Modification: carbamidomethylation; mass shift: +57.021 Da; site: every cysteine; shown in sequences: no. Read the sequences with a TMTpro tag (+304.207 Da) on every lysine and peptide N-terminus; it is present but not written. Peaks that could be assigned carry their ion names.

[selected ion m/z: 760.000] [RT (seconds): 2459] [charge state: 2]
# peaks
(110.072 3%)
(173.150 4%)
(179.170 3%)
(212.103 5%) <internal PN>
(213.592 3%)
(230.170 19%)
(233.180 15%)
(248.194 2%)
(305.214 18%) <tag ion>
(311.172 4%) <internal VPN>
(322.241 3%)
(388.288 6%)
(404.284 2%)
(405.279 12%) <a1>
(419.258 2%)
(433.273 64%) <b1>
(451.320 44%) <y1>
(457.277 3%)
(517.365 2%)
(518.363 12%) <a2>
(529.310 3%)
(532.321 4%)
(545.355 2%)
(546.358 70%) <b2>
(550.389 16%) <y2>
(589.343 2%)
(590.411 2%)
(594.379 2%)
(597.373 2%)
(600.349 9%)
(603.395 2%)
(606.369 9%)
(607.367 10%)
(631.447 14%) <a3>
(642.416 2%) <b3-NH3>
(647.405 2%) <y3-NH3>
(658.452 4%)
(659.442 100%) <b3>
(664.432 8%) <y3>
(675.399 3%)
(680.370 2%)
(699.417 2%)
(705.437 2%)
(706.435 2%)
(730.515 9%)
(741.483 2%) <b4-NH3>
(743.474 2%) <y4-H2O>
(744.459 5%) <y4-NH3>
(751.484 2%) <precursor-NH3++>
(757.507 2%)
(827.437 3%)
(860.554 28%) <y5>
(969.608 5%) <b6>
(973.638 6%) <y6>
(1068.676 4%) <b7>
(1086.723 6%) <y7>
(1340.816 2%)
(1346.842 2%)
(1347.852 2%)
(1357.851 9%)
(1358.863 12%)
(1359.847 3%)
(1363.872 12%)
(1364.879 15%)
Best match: QLIVPNVK
Certainty: 0.98
PTMs: only the fixed ones
Formula: C58[13C]14H125N13[15N]4O17
Backbone bonds with an ion: 6 of 7
Protein match: AP-3 complex subunit beta-1 (AP3B1, O00203)
Order not fixed by the main ion series: V4-P5

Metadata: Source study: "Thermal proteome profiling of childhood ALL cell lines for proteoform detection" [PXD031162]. Derived from Homo sapiens. Experimental condition: material: cells; health: childhood B cell precursor acute lymphoblastic leukemia; extract: soluble protein after heat treatment; fraction: 56. Enzyme: trypsin. The instrument in this experiment was Q Exactive HF; ions were fragmented by HCD.